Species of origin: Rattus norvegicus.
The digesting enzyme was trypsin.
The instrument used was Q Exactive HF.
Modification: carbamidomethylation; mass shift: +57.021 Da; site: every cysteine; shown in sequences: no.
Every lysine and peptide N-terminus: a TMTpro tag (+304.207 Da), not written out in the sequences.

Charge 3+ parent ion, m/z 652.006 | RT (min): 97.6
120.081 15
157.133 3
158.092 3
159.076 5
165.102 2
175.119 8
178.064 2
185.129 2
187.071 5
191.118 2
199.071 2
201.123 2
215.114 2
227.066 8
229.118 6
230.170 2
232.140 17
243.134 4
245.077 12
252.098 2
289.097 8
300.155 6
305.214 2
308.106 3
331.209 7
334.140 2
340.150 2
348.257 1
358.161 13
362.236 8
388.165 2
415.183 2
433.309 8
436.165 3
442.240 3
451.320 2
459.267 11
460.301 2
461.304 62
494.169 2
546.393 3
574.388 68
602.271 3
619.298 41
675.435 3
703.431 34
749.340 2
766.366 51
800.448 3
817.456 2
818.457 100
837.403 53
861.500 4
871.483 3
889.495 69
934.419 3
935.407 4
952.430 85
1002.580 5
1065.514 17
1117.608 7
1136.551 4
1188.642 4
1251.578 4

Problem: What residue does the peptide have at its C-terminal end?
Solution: R, arginine.

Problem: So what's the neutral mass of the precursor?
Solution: From (m/z − 1.00728) × 3 we get 1952.996 Da.

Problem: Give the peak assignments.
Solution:
  120.081 imm. F
  157.133 internal AL-CO
  158.092 y1-NH3+
  159.076 internal DA-CO
  175.119 y1+
  185.129 internal AL
  187.071 internal DA
  201.123 internal LD-CO
  215.114 y2-NH3+
  227.066 internal ED-H2O
  229.118 internal LD
  232.140 y2+
  243.134 internal LE
  245.077 internal ED
  289.097 internal CQ
  300.155 internal DAL
  305.214 intact tag
  308.106 internal FC
  331.209 y3+
  334.140 internal DAF
  340.150 internal LED-H2O
  358.161 internal LED
  362.236 b1+
  388.165 internal CQV
  415.183 internal DALD
  433.309 a2+
  436.165 internal FCQ
  442.240 y4-NH3+
  459.267 y4+
  461.304 b2+
  494.169 internal DAFC
  546.393 a3+
  574.388 b3+
  602.271 y5-NH3+
  619.298 y5+
  675.435 a4+
  703.431 b4+
  749.340 y6-NH3+
  766.366 y6+
  800.448 b5-H2O+
  818.457 b5+
  837.403 y7+
  861.500 a6+
  871.483 b6-H2O+
  889.495 b6+
  934.419 y8-H2O+
  935.407 y8-NH3+
  952.430 y8+
  1002.580 b7+
  1065.514 y9+
  1117.608 b8+
  1136.551 y10+
  1188.642 b9+
  1251.578 y11+

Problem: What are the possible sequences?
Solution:
- GVLEDALDAFCQVGR, probability 99%

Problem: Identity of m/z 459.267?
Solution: Ion: y4+. m/z: 459.267. Corresponds to the last 4 residues (QVGR), charge 1+.

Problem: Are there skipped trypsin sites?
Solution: No, none.

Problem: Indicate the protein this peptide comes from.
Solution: Solute carrier family 35 member F6 (Slc35f6, Q5RKH7), residues 244 to 258.